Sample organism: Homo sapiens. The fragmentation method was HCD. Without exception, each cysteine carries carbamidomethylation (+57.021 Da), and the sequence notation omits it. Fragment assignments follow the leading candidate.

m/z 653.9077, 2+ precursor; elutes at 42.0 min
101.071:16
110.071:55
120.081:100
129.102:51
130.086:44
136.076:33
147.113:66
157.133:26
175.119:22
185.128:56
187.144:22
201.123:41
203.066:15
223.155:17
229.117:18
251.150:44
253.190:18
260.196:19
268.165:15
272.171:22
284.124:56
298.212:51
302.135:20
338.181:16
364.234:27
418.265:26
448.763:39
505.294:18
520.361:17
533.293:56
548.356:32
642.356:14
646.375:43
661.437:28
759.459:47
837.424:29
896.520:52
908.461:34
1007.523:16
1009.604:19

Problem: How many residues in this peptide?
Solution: Residue count: 12.

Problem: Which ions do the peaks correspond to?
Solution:
147.11 y1+
260.20 y2+
418.27 y4+
533.29 y5+
646.38 y6+
759.46 y7+
896.52 y8+
448.76 y8++
1009.60 y9+
185.13 b2+
298.21 b3+
548.36 b5+
661.44 b6+
129.10 y1-H2O+
130.09 y1-NH3+
157.13 a2+
520.36 a5+
201.12 IN[Deamidated]-CO internal
223.16 LH-CO internal
229.12 IN[Deamidated] internal
251.15 LH internal
364.23 ILH internal
110.07 imm. H

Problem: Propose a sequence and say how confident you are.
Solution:
  LAILHLIN[Deamidated]GTIK	very high